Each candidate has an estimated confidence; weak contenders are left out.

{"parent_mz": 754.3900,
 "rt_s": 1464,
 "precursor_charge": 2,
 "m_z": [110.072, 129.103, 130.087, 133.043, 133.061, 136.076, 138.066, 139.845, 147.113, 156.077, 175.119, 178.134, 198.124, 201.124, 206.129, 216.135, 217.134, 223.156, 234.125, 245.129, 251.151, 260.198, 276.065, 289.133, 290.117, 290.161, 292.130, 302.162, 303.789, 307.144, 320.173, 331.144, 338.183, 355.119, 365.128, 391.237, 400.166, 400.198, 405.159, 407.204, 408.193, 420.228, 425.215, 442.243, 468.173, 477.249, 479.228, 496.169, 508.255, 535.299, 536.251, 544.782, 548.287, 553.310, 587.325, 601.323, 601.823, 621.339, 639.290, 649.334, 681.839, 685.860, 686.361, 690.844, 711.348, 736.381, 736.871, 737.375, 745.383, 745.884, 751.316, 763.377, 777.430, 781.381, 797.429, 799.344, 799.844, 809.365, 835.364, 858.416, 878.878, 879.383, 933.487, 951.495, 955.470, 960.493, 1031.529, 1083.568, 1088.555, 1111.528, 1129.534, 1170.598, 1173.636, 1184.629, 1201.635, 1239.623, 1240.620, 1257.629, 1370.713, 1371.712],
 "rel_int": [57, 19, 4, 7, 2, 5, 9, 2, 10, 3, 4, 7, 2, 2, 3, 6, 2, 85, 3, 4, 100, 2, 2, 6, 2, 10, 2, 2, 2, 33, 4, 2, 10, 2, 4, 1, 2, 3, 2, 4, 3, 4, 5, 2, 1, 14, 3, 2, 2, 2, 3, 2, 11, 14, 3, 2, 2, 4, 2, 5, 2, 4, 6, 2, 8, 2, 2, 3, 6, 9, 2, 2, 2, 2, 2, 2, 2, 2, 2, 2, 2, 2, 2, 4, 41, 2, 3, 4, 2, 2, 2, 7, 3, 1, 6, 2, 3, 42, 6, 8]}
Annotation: 110.072 [immonium H] | 129.103 [y1-H2O] | 130.087 [y1-NH3] | 133.043 [immonium C(cam)] | 136.076 [immonium Y] | 147.113 [y1] | 198.124 [int(SK-H2O)] | 201.124 [int(LS)] | 216.135 [int(SK)] | 217.134 [int(PF-CO)] | 223.156 [a2] | 245.129 [int(PF)] | 251.151 [b2] | 289.133 [y2-H2O] | 290.117 [y2-NH3] | 292.130 [int(YAG)] | 307.144 [y2] | 320.173 [b3-H2O] | 331.144 [int(GLC(+57.02))] | 338.183 [b3] | 407.204 [b4-H2O] | 408.193 [int(PFY)] | 420.228 [y3] | 425.215 [b4] | 477.249 [y4] | 479.228 [int(PFYA)] | 535.299 [b5-H2O] | 536.251 [int(PFYAG)] | 544.782 [b10^2+] | 548.287 [y5] | 553.310 [b5] | 601.323 [b11^2+] | 601.823 [b11^2+ isotope] | 649.334 [int(PFYAGL)] | 685.860 [y12^2+] | 686.361 [y12^2+ isotope] | 711.348 [y6] | 745.383 [parent-H2O^2+] | 745.884 [parent-NH3^2+] | 797.429 [b7] | 858.416 [y7] | 955.470 [y8] | 960.493 [b8] | 1031.529 [b9] | 1083.568 [y9] | 1088.555 [b10] | 1170.598 [y10] | 1173.636 [a11] | 1201.635 [b11] | 1239.623 [y11-H2O] | 1240.620 [y11-H2O isotope] | 1257.629 [y11] | 1370.713 [y12] | 1371.712 [y12 isotope]
Shortlist:
1. HLSSKPFYAGLC(+57.02)K, probability 99%
Mods: carbamidomethylation on C12
Precursor error: +0.1 ppm
Explained intensity: 83%
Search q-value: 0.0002
Measured neutral mass: 1506.765 Da
Order not fixed by the main ion series: none

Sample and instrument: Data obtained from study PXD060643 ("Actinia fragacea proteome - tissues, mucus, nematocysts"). The sample analysed here came from Actinia fragacea. Sample details: extract: SDT buffer protein extract, trypsin digest. The digest was prepared with trypsin. MS instrument: Q Exactive HF | fragmentation: HCD.